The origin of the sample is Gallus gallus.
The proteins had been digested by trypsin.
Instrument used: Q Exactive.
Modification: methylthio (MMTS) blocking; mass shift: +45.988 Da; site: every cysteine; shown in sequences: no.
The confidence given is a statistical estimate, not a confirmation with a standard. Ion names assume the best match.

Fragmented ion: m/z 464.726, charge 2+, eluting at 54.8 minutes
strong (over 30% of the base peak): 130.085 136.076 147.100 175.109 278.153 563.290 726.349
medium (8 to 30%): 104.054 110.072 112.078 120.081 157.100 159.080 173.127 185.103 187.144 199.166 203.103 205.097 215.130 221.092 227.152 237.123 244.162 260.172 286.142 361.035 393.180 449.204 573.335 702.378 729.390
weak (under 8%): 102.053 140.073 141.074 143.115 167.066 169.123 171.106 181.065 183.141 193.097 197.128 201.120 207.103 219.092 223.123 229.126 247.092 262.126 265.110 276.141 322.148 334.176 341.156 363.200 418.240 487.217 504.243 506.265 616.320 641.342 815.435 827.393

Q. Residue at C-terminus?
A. Lysine, K.

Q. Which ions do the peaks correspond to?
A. 130.09 is y1-NH3+, 136.08 is imm(Y), 175.11 is a2+, 278.15 is y2+, 726.35 is y6+, 563.29 is y5+, 286.14 is GLD internal, 203.10 is b2+, 449.20 is YGLD internal, 393.18 is y3+, 104.05 is imm(M), 221.09 is YG internal, 506.27 is y4+, 827.39 is y7+, 334.18 is YGL internal, 193.10 is YG-CO internal

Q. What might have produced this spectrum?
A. TTYGLDMK (confidence 0.99)